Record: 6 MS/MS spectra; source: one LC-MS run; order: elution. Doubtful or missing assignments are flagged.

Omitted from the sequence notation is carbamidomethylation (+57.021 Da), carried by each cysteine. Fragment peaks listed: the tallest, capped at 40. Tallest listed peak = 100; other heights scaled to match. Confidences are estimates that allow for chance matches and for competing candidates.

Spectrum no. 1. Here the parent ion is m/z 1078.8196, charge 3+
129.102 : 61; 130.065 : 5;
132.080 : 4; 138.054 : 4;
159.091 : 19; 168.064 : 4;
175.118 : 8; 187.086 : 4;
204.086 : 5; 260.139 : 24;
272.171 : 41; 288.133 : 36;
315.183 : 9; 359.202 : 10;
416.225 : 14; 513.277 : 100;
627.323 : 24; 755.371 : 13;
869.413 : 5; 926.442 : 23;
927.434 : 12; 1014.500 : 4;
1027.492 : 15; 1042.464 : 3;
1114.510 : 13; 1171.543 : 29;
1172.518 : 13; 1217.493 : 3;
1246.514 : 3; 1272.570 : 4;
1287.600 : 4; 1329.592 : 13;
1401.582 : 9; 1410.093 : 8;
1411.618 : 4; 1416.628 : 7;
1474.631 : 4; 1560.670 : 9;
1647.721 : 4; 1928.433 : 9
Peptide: TWKPGSSGPGSTGSWNSGSSGTGSTGNQNPGSPR
Certainty: confident
Calculated monoisotopic mass: 3233.4358 Da
Share of listed intensity explained: 74%
Cleavages seen: 20 of 33
Protein's organism: Homo sapiens
Precursor neutral mass: 3233.437 Da
Stretches of unproven order: T1-W2, G5-S14, W15-N16, G18-S19, N29-P30
Labelled peaks:
mz,ion
513.277,b4
272.171,y2
288.133,b2
1171.543,y12
260.139,a2
627.323,y6
926.442,y9
159.091,immonium W
1027.492,y10
416.225,b3
755.371,y7
1114.510,y11
1329.592,y14
359.202,y3
1401.582,b30-NH3++
1560.670,y17
1410.093,b30++
175.118,y1
1416.628,y15
869.413,y8
1272.570,y13
1287.600,b14
1647.721,y18

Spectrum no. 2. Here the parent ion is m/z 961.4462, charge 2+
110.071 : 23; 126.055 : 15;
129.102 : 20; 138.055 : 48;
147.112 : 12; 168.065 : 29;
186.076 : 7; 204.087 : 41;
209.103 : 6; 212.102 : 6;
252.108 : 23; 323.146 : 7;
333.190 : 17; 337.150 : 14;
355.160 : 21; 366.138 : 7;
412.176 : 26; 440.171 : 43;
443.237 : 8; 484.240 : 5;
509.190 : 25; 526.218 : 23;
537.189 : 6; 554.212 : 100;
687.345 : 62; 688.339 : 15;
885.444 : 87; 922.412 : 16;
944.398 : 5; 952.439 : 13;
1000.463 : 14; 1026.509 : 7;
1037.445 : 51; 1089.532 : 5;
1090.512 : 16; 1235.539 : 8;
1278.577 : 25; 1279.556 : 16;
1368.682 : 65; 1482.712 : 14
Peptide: ACAHNPTGIDPTPEQWK
Certainty: fairly confident
Calculated monoisotopic mass: 1920.8788 Da
Share of listed intensity explained: 73%
Cleavages seen: 7 of 16
Protein's organism: Homo sapiens
Precursor neutral mass: 1920.878 Da
Stretches of unproven order: A1-H4, P6-I9, P11-T12, P13-Q15
Labelled peaks:
mz,ion
554.212,b5
885.444,y7
1368.682,y12
687.345,y5
1037.445,b10
440.171,b4
412.176,a4
252.108,int. HN
526.218,a5
110.071,immonium H
355.160,int. PEQ
129.102,y1-H2O
333.190,y2
922.412,b9
1482.712,y13
337.150,int. PEQ-H2O
1000.463,y8
952.439,prec-H2O++
147.112,y1
443.237,y3-H2O
1235.539,b12
323.146,int. AHN
212.102,int. NP
209.103,int. AH
537.189,b5-NH3
484.240,int. PTGID

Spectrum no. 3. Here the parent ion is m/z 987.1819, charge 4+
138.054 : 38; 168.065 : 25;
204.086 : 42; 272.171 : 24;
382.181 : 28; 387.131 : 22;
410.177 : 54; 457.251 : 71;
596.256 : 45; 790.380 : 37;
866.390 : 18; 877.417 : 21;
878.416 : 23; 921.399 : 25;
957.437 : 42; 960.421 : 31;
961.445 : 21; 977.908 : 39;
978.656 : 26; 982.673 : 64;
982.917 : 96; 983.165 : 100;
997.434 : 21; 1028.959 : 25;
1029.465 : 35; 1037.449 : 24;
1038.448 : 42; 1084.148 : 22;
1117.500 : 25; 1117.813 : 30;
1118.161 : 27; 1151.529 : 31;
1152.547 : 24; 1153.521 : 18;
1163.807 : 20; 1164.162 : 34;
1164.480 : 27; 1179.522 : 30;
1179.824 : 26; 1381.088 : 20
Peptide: GSAGHWTSESSVSGSTGQWHSESGSFRPDSPGSGN(+0.98)ARPN
Certainty: tentative
Precursor neutral mass: 3944.698 Da
Labelled peaks:
mz,ion
983.165,prec-NH3++++ 13C
982.917,prec-NH3++++
457.251,y4
982.673,prec-H2O++++
410.177,b5
596.256,b6
957.437,y10
1029.465,y20++ 13C
960.421,y19++
1151.529,y12-H2O
1179.522,y34+++
382.181,a5
1117.500,y33+++
1028.959,y20++
1163.807,b35+++

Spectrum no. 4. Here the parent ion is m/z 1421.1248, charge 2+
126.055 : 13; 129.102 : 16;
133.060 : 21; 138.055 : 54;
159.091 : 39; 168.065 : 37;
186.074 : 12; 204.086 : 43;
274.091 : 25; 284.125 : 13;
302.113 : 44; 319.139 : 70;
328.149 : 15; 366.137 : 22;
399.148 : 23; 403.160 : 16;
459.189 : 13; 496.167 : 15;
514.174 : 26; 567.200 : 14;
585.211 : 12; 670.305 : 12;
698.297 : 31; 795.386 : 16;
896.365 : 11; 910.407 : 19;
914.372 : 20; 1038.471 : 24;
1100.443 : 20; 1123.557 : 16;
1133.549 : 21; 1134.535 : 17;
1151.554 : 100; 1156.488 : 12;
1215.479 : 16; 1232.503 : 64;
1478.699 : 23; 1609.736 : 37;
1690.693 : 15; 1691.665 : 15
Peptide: YKDSTSLDQLPTEMPGEDDALSEWN
Certainty: fairly confident
Calculated monoisotopic mass: 2840.2334 Da
Share of listed intensity explained: 64%
Cleavages seen: 8 of 24
Protein's organism: Homo sapiens
Precursor neutral mass: 2840.235 Da
Stretches of unproven order: Y1-L7, P11-E13, P15-E23
Labelled peaks:
mz,ion
1151.554,b10
319.139,y2
1232.503,y11
302.113,y2-NH3
159.091,immonium W
1609.736,b14
514.174,int. PGEDD
1038.471,b9
1478.699,b13
399.148,int. PGED
133.060,y1
1133.549,b10-H2O
910.407,b8
1134.535,b10-NH3
403.160,int. SEW
795.386,b7
1215.479,y11-NH3
1123.557,a10
1690.693,y15
328.149,int. PTE
459.189,int. PTEM
284.125,int. PGE
585.211,int. PGEDDA

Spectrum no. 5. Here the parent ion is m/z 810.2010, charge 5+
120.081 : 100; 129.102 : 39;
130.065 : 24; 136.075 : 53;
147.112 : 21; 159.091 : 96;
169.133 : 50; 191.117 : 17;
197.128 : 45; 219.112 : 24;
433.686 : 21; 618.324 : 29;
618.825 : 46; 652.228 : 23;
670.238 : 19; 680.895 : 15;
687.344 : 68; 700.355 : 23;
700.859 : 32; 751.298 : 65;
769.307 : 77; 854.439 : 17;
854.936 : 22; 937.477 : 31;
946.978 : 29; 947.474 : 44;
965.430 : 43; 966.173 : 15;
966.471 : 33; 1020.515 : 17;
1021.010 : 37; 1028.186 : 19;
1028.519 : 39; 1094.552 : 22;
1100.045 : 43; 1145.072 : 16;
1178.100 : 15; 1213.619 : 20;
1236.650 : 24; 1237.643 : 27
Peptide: GEHGDSSVPVWSGVNIAGVPLKDLNSDIGTDKDPEQWK
Certainty: fairly confident
Calculated monoisotopic mass: 4045.9658 Da
Share of listed intensity explained: 54%
Cleavages seen: 10 of 37
Protein's organism: Homo sapiens
Precursor neutral mass: 4045.969 Da
Stretches of unproven order: G1-S7, S12-I16, G18-V19, P20-D33, P34-W37
Labelled peaks:
mz,ion
159.091,immonium W
769.307,b8
687.344,y5
751.298,b8-H2O
169.133,int. VP-CO
197.128,int. VP
1100.045,y19++
965.430,b10
1028.519,y28+++ 13C
129.102,y1-H2O
1021.010,b21-H2O++
652.228,b7-H2O
147.112,y1
433.686,b9++
1213.619,y22++
670.238,b7
1028.186,y28+++
966.173,y27+++
1178.100,y21++

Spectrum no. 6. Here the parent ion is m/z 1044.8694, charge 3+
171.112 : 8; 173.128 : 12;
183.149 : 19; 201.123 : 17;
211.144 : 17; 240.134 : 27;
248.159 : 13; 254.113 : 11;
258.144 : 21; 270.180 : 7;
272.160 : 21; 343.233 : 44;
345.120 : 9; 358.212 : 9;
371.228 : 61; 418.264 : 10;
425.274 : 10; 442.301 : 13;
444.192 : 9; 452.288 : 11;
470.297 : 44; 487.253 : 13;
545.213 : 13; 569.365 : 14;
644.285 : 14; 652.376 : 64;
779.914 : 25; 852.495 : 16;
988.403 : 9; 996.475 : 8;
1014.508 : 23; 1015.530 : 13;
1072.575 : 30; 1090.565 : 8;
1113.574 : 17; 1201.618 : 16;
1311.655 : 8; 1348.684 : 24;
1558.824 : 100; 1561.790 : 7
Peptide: VTGLVVDSGDAVTCTVPIFEGYSLPHAVTK
Certainty: confident
Calculated monoisotopic mass: 3131.5849 Da
Share of listed intensity explained: 85%
Cleavages seen: 15 of 29
Protein's organism: Homo sapiens
Precursor neutral mass: 3131.586 Da
Stretches of unproven order: V1-T2, D7-A11, T13-V16, P17-I18, G21-Y22, S23-L24, P25-H26, A27-V28, T29-K30
Labelled peaks:
mz,ion
1558.824,y14
652.376,y6
371.228,b4
343.233,a4
470.297,b5
1072.575,y10
240.134,b3-H2O
779.914,y14++
1348.684,y12
1014.508,b11
272.160,int. TGL
258.144,b3
183.149,int. PI-CO
201.123,b2
211.144,int. PI
1113.574,b12
852.495,y8
1201.618,y11
569.365,b6
248.159,y2
442.301,a5
487.253,int. PIFE
173.128,a2
452.288,b5-H2O
418.264,y4
358.212,int. PIF
171.112,int. GL
270.180,int. GLV

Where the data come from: The material is from Homo sapiens. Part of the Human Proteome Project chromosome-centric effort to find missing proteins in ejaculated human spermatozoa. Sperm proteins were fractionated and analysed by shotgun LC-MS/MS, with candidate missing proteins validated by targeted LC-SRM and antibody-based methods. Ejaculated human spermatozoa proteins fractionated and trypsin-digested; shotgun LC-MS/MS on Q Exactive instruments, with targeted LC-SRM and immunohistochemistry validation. Sample details: material: ejaculated spermatozoa. The fragmentation method was HCD.